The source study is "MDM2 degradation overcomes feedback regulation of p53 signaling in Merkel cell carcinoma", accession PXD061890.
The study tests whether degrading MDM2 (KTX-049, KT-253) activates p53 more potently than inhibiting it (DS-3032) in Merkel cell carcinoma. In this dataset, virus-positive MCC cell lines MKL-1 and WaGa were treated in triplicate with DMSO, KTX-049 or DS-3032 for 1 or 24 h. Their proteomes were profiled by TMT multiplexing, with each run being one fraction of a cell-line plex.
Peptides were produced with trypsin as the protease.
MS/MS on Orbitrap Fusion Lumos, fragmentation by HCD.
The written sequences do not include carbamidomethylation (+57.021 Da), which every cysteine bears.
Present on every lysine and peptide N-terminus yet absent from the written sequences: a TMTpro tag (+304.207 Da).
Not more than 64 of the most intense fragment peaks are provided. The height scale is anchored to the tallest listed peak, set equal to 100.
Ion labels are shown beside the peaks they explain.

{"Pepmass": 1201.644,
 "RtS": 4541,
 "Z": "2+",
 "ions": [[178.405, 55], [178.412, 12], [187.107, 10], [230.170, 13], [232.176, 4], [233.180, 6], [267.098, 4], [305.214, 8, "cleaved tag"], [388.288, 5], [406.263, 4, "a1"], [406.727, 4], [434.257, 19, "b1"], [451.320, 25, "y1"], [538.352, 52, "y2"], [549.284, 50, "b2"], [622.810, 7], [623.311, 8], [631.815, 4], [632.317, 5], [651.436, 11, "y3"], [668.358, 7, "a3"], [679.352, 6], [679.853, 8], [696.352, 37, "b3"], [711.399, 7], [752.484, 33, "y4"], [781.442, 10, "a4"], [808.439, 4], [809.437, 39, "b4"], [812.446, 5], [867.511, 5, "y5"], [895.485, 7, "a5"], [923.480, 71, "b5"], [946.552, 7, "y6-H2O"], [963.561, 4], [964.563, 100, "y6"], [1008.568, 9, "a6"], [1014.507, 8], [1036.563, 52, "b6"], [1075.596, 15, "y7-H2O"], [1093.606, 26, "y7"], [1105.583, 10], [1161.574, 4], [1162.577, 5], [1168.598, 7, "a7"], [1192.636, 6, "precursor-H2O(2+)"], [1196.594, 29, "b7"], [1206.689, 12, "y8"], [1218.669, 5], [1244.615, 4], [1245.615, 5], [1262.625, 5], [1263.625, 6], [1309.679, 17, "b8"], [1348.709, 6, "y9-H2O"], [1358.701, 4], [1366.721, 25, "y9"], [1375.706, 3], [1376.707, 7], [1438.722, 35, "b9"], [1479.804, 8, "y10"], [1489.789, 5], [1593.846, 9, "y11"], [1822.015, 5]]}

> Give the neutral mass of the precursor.
That works out to 2401.273 Da: (m/z − 1.00728) × 2.

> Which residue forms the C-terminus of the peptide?
K, that is, lysine.

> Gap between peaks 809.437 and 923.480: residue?
The two peaks differ by 114.043; this matches asparagine (N), residue mass 114.043.

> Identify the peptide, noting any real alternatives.
1. EDFLNICIEPDTISK (99%)